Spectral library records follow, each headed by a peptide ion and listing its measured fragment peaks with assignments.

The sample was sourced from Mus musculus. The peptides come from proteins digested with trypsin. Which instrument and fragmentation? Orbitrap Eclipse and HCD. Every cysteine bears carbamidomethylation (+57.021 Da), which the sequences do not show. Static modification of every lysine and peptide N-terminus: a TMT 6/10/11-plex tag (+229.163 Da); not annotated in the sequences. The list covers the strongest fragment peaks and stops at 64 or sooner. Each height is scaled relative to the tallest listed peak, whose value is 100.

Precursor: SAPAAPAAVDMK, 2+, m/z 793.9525
230.170;100.0 whole tag | 317.202;32.0 b1 | 376.276;21.7 y1 | 388.239;19.3 b2 |
240.134;15.3 internal APA | 360.244;15.1 a2 | 507.316;14.9 y2 | 110.071;14.8 |
556.329;14.7 b4 | 289.207;14.4 a1 | 169.097;13.1 | 188.160;11.6 |
359.213;9.9 | 248.181;9.4 | 181.573;9.2 | 176.160;8.1 |
528.334;7.9 a4 | 627.366;7.6 b5 | 186.153;7.5 | 331.218;6.4 |
173.149;5.8 | 175.119;5.6 | 961.540;5.0 | 141.102;5.0 |
473.328;4.7 | 485.292;4.7 b3 | 599.371;4.6 a5 | 124.087;4.4 |
273.212;4.3 | 444.302;4.1 | 472.296;4.0 | 622.343;4.0 y3 |
751.460;3.5 | 960.537;3.4 y7 | 136.076;3.4 | 721.411;3.1 y4 |
571.365;3.0 | 454.230;2.9 internal PAAVD | 311.171;2.9 internal APAA | 299.191;2.9 |
175.156;2.9 | 120.081;2.8 | 315.259;2.8 | 370.229;2.7 b2-H2O |
287.192;2.6 | 409.227;2.4 | 833.417;2.4 | 247.197;2.3 |
343.254;2.2 | 311.207;2.1 | 393.233;2.1 | 229.167;2.1 |
904.455;2.1 | 358.228;2.0 | 301.207;1.9 | 301.244;1.9 |
1032.578;1.9 | 504.334;1.9 | 796.458;1.9 | 329.239;1.8 |
275.192;1.8 | 777.443;1.8 b7-H2O | 316.218;1.8 | 604.392;1.8
Probability correct: 99%